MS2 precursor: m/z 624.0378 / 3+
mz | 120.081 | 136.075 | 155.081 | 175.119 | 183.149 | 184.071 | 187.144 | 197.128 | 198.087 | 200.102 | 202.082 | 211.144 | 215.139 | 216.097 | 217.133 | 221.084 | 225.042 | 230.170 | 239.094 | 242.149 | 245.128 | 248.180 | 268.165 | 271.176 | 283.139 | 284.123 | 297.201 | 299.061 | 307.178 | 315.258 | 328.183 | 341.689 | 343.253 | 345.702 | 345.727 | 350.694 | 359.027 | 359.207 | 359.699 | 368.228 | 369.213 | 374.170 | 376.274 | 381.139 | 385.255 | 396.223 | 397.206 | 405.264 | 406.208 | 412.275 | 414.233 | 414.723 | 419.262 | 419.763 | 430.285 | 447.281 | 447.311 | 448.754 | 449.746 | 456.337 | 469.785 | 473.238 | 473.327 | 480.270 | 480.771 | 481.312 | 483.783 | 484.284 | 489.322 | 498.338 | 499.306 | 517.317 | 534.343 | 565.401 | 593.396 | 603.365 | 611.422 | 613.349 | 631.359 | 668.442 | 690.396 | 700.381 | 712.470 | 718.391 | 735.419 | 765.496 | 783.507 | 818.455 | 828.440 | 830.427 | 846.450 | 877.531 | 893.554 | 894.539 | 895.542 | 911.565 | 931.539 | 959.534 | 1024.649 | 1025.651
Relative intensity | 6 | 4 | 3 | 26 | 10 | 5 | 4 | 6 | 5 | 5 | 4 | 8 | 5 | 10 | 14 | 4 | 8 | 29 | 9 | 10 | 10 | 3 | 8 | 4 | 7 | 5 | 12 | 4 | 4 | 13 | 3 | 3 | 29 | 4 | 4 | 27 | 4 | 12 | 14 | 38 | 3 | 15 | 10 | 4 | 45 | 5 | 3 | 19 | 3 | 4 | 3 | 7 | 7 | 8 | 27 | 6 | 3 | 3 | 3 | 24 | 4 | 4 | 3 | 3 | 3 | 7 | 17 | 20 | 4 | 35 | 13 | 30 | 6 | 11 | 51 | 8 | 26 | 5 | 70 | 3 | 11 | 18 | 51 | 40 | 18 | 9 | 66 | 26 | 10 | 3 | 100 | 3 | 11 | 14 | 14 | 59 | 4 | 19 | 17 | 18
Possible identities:
1. [+229.1629]-ISSNSQIQATLLPIR | 99%
Modified residues: a TMT 6/10/11-plex tag on the N-terminus; Formula: C79[13C]4H145N22[15N]O25; Mass error: +1.6 ppm; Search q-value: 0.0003; Protein: GMP synthase (glutamine-hydrolyzing) (bur, Q8WSN4); Location: 490-504; Observed mass: 1869.092 Da
What each peak is: 175.119 y1; 183.149 int. LP-CO; 184.071 int. SN-H2O; 187.144 int. TL-CO; 197.128 int. TL-H2O; 198.087 int. SQ-H2O; 200.102 int. QA; 202.082 int. SN; 211.144 int. LP; 215.139 int. TL; 216.097 int. SQ; 230.170 whole tag; 242.149 int. QI; 271.176 y2-NH3; 315.258 a1; 343.253 b1; 368.228 y3-NH3; 385.255 y3; 412.275 b2-H2O; 414.233 int. IQAT; 430.285 b2; 447.281 y8-H2O++; 481.312 y4-NH3; 489.322 a3; 498.338 y4; 499.306 b3-H2O; 517.317 b3; 603.365 a4; 611.422 y5; 613.349 b4-H2O; 631.359 b4; 690.396 a5; 700.381 b5-H2O; 712.470 y6; 718.391 b5; 765.496 y7-H2O; 783.507 y7; 818.455 a6; 828.440 b6-H2O; 846.450 b6; 893.554 y8-H2O; 894.539 y8-NH3; 895.542 y8-NH3 iso1; 911.565 y8; 931.539 a7; 959.534 b7; 1024.649 y9; 1025.651 y9 iso1

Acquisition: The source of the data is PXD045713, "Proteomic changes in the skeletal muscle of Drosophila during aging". Sample source (organism): Drosophila melanogaster. Sample details: run type: fraction series; strain: w1118; material: thorax (skeletal muscle), male; mixed conditions: age 1 week and 8 weeks; fraction: 4. The digestion used trypsin. The instrument in this experiment was Orbitrap Fusion; ions were fragmented by HCD.